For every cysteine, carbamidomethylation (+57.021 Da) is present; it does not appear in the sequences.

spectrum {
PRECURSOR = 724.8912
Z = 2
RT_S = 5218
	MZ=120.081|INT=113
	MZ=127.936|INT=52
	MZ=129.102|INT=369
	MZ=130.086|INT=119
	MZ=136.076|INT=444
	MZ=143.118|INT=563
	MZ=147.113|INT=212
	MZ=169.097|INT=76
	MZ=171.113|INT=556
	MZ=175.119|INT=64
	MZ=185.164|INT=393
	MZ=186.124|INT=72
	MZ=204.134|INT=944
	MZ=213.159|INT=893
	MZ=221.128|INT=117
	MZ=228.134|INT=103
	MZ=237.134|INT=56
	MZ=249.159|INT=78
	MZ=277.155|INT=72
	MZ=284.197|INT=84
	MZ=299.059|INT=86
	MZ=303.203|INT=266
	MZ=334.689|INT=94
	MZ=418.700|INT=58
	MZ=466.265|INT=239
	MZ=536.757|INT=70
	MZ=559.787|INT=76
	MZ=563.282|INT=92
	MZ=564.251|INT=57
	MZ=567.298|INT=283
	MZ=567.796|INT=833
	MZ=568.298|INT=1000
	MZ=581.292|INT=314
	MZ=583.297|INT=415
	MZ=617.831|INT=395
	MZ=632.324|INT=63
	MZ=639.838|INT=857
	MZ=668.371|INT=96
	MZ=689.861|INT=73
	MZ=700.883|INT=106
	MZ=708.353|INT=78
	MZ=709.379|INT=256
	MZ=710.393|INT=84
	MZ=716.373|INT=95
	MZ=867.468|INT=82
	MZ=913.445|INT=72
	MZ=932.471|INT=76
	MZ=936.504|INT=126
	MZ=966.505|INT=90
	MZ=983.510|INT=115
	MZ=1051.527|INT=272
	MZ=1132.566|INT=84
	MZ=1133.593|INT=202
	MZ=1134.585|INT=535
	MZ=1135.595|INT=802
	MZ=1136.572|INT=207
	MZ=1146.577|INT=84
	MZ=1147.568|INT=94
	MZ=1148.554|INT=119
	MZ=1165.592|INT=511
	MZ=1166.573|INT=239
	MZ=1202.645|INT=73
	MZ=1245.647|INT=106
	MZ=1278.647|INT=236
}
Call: GILNDNIKDYVGK
Assignment confidence: 99%
Modifications: none
Calculated monoisotopic mass: 1447.7671 Da
Precursor mass error: +0.5 ppm
Share of listed intensity explained: 46%
Bond coverage: 9 of 12
Protein match: Lysine-specific demethylase RSBN1L (RSBN1L, Q6PCB5)
Order taken from the database: G1-I2, N4-D5, N6-I7
Peak annotations: {"129.10": "y1-H2O", "130.09": "y1-NH3", "136.08": "imm Y", "143.12": "a2", "147.11": "y1", "171.11": "b2", "186.12": "y2-H2O", "204.13": "y2", "228.13": "internal LN", "284.20": "b3", "303.20": "y3", "466.27": "y4", "563.28": "y5-H2O", "581.29": "y5", "583.30": "y10++", "639.84": "y11++", "709.38": "y6", "716.37": "precursor-NH3++", "936.50": "y8", "983.51": "b9", "1146.58": "b10", "1147.57": "y10-H2O", "1148.55": "y10-NH3", "1165.59": "y10", "1245.65": "b11"}

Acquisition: Sample origin: Homo sapiens. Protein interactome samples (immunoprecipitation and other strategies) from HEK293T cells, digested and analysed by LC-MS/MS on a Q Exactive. Recorded for this sample: strain: HEK293T; material: cells. The digesting enzyme was trypsin. The method of fragmentation was HCD.